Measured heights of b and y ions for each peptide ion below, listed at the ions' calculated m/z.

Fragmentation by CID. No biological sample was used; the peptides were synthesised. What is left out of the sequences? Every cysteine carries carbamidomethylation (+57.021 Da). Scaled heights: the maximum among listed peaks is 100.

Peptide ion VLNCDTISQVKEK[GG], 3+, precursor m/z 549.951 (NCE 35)
213.160,8.0 <b2+>
261.156,3.0 <y1+>
309.184,1.0 <y4++>
373.214,4.0 <y5++>
390.198,5.0 <y2+>
416.730,16.0 <y6++>
473.272,2.0 <y7++>
487.233,1.0 <b4+>
518.293,21.0 <y3+>
523.796,2.0 <y8++>
581.309,3.0 <y9++>
602.260,3.0 <b5+>
617.362,18.0 <y4+>
629.827,11.0 <b11++>
661.324,10.0 <y10++>
694.348,2.0 <b12++>
703.308,12.0 <b6+>
718.346,100.0 <y11++>
745.420,6.0 <y5+>
774.888,18.0 <y12++>
816.392,7.0 <b7+>
832.452,11.0 <y6+>
1031.483,3.0 <b9+>

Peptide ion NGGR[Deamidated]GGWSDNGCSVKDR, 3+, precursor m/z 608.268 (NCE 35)
229.093,4.0 <b3+>
290.146,1.0 <y2+>
386.178,4.0 <b4+>
411.200,6.0 <y7++>
418.241,2.0 <y3+>
468.222,10.0 <y8++>
500.221,2.0 <b6+>
501.705,2.0 <b10++>
517.309,2.0 <y4+>
525.735,4.0 <y9++>
530.216,3.0 <b11++>
569.251,22.0 <y10++>
662.291,13.0 <y11++>
686.300,2.0 <b7+>
690.802,19.0 <y12++>
719.312,100.0 <y13++>
764.372,2.0 <y6+>
773.333,1.0 <b8+>
797.855,7.0 <y14++>
821.393,2.0 <y7+>
824.842,2.0 <b16++>
826.366,12.0 <y15++>
888.359,4.0 <b9+>
935.436,1.0 <y8+>

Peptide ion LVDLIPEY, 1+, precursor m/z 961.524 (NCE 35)
328.187,10.0 <b3+>
408.177,47.0 <y3+>
441.271,23.0 <b4+>
521.261,4.0 <y4+>
554.355,100.0 <b5+>
634.345,3.0 <y5+>
651.408,3.0 <b6+>
780.450,33.0 <b7+>
848.440,2.0 <y7+>